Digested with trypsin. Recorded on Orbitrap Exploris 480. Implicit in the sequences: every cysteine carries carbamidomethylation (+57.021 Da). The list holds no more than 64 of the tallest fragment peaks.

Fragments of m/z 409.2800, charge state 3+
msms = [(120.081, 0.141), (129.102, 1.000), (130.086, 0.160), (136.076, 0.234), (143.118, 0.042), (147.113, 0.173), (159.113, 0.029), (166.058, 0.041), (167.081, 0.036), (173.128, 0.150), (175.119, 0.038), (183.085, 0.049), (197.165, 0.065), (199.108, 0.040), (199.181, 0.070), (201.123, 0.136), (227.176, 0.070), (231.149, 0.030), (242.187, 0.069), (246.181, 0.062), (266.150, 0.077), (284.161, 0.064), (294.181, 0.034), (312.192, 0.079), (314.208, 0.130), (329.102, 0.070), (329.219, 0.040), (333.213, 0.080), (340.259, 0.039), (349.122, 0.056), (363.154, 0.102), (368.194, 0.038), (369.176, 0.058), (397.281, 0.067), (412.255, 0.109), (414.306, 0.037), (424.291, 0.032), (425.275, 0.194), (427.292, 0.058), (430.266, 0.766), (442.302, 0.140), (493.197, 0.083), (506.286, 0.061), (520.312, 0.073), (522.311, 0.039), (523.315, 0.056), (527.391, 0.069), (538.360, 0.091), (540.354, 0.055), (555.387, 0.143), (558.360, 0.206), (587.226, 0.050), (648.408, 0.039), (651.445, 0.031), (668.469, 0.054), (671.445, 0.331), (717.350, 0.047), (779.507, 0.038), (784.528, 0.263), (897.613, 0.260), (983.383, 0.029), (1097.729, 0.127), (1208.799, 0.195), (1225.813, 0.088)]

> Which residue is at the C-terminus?
K = lysine.

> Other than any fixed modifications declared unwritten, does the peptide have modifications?
Nope.

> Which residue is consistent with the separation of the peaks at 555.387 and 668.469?
With a residue mass of 113.084, leucine or isoleucine (L/I) matches the gap of 113.082.

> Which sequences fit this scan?
KSLLILKPSVK [99%]

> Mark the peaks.
129.102 -> y1-H2O | 130.086 -> y1-NH3 | 147.113 -> y1 | 173.128 -> internal SL-CO | 199.108 -> b2-NH3 | 199.181 -> internal LL-CO | 201.123 -> internal SL | 227.176 -> internal LL | 242.187 -> internal LK | 246.181 -> y2 | 266.150 -> internal PSV-H2O | 284.161 -> internal PSV | 312.192 -> b3-NH3 | 314.208 -> internal SLL | 329.219 -> b3 | 333.213 -> y3 | 340.259 -> internal LLI | 412.255 -> y4-H2O | 414.306 -> a4 | 424.291 -> b4-H2O | 425.275 -> b4-NH3 | 427.292 -> internal SLLI | 430.266 -> y4 | 442.302 -> b4 | 527.391 -> a5 | 538.360 -> b5-NH3 | 555.387 -> b5 | 558.360 -> y5 | 651.445 -> b6-NH3 | 668.469 -> b6 | 671.445 -> y6 | 784.528 -> y7 | 897.613 -> y8 | 1097.729 -> y10

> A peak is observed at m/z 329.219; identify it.
m/z 329.219 is b3: the first 3 residues (KSL), charge 1+.

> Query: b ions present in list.
b3, b4, b5 and b6.

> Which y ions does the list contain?
y1, y2, y3, y4, y5, y6, y7, y8 and y10.

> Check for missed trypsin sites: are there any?
The number of missed sites is 1: after K1.